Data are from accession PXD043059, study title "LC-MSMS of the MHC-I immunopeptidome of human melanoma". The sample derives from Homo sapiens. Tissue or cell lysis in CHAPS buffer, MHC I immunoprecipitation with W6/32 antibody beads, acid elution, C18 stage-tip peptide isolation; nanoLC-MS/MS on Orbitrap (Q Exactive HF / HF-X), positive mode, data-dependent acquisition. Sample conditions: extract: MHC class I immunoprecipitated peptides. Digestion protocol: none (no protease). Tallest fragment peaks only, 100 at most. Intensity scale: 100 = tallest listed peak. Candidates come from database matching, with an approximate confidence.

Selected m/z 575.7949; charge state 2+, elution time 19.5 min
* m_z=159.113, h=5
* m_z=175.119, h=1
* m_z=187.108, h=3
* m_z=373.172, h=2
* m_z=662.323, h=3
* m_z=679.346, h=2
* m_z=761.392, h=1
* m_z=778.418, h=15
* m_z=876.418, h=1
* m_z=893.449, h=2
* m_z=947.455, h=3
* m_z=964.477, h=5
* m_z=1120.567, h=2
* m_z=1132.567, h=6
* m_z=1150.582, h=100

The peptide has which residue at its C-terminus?
Arginine (R).

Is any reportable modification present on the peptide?
No.

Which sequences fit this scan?
SVADVSSSRSR
Confidence in the match: 99%

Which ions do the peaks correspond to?
* 159.11 = a2
* 175.12 = y1
* 187.11 = b2
* 373.17 = b4
* 662.32 = y6-17
* 679.35 = y6
* 761.39 = y7-17
* 778.42 = y7
* 876.42 = y8-17
* 893.45 = y8
* 947.46 = y9-17
* 964.48 = y9
* 1150.58 = parent

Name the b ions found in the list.
b2 and b4.

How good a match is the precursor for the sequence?
Calc. m/z 575.7942, error +1.2 ppm.